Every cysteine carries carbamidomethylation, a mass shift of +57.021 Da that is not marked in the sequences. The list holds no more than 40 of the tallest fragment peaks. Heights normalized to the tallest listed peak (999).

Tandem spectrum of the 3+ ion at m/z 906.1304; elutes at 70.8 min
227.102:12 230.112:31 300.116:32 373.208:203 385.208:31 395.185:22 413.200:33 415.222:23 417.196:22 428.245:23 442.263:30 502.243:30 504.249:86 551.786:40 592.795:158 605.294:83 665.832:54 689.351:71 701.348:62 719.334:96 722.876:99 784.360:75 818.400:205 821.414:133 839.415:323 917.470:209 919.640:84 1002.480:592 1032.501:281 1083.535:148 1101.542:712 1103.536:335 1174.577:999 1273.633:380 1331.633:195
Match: SPDLPDTLYVTQLVAADVVNTMPEK
ID confidence: near certain, 99%
Mods: none
Formula: C120H194N28O41S
Calculated mass: 2715.3677 Da
Bond coverage: 15 of 24
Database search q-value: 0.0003
Organism: Clavibacter nebraskensis
Ions assigned: {"y3": 373.208, "y4": 504.249, "y5": 605.294, "y6": 719.334, "y7": 818.400, "y8": 917.470, "y9": 1032.501, "y10": 1103.536, "y11": 1174.577, "y12": 1273.633, "b3": 300.116, "b4": 413.200, "b8": 839.415, "b9": 1002.480, "b10": 1101.542, "b4-H2O": 395.185, "b8-H2O": 821.414, "b10-H2O": 1083.535, "a4": 385.208, "int(PE)": 227.102, "int(TQ)": 230.112, "int(VTQL)": 442.263, "int(PDTLYV)": 689.351}

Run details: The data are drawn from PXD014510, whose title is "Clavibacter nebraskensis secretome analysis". The sample was taken from Clavibacter nebraskensis NCPPB 2581. Experimental condition: material: bacterial secretome; strain: DOAB232 (weakly aggressive); medium: tomato xylem sap (non-host). Proteins were subjected to digestion with trypsin. The instrument was Q Exactive.